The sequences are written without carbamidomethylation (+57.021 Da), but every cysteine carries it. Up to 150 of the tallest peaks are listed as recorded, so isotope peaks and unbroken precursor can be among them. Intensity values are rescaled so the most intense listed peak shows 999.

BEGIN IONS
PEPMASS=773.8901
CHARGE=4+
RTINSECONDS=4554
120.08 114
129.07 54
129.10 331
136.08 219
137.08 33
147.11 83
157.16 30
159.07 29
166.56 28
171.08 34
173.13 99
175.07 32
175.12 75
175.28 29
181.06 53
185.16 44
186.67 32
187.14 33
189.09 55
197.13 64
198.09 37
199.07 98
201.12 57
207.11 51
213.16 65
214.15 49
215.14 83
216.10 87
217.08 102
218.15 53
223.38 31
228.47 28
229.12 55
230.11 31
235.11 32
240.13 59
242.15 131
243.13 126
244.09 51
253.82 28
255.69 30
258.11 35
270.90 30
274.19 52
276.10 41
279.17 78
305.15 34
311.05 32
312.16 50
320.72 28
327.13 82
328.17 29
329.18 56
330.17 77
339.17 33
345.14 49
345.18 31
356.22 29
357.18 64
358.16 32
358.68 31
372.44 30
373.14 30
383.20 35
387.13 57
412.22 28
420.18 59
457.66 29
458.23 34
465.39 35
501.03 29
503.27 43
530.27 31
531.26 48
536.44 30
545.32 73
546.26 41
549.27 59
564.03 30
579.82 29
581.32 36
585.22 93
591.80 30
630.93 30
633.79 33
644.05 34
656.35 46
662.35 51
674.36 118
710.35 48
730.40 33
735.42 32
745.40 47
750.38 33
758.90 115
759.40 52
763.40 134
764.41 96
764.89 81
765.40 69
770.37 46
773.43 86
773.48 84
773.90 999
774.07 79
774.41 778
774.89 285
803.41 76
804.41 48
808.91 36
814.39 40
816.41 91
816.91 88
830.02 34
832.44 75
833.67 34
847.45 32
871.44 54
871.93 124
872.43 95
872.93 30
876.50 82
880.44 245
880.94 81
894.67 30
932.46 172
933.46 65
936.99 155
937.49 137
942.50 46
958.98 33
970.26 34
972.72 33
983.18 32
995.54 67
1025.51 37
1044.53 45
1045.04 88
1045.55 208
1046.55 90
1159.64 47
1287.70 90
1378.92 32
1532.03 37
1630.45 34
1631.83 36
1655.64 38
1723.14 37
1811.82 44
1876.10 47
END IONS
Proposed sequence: LTKDFSALESQLQDTQELLQ(deam)EENRQK - good, 90%
Monoisotopic mass: 3091.5310 Da | Cleavages seen: 15 of 25 | Source protein: Myosin-9 (MYH9, P35579) | Position in protein: 1299-1324 | Precursor neutral mass: 3091.531 Da | Stretches of unproven order: L1-T2, K3-A7, S10-Q11, T15-E17, N23-Q25
Identified fragments: 120.08 -> imm(F); 129.10 -> y1-H2O; 147.11 -> y1; 187.14 -> a2; 197.13 -> b2-H2O; 215.14 -> b2; 312.16 -> LES-H2O internal; 329.18 -> SQL internal; 330.17 -> LES internal; 345.18 -> TKD internal; 357.18 -> LQD internal; 458.23 -> LESQ internal; 503.27 -> b9(2+); 545.32 -> y4; 579.82 -> y9(2+); 656.35 -> y5-H2O; 674.36 -> y5; 745.40 -> b7-H2O; 750.38 -> y12-NH3(2+); 758.90 -> y12(2+); 759.40 -> y12(2+) isotope; 763.40 -> b7; 773.90 -> precursor(4+); 803.41 -> y6; 804.41 -> y6 isotope; 816.41 -> y13(2+); 816.91 -> y13(2+) isotope; 871.44 -> y14-H2O(2+); 871.93 -> y14-NH3(2+); 872.43 -> y14-NH3(2+) isotope; 876.50 -> b8; 880.44 -> y14(2+); 880.94 -> y14(2+) isotope; 932.46 -> y7; 933.46 -> y7 isotope; 936.99 -> y15(2+); 937.49 -> y15(2+) isotope; 958.98 -> b17-H2O(2+); 1044.53 -> y17(2+); 1045.55 -> y8; 1046.55 -> y8 isotope; 1631.83 -> y13

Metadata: Species sampled: Homo sapiens. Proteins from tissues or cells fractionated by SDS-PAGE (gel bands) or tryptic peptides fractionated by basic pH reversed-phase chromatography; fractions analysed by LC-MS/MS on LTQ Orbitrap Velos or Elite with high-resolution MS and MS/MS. Recorded for this sample: clinical group: histologically normal; time: fetal; material: gut; extract: basic reversed-phase peptide fractionation; method: basic reversed-phase fractionation, LTQ Orbitrap Elite; fraction: 10. Enzyme: trypsin. Precursors were fragmented using HCD.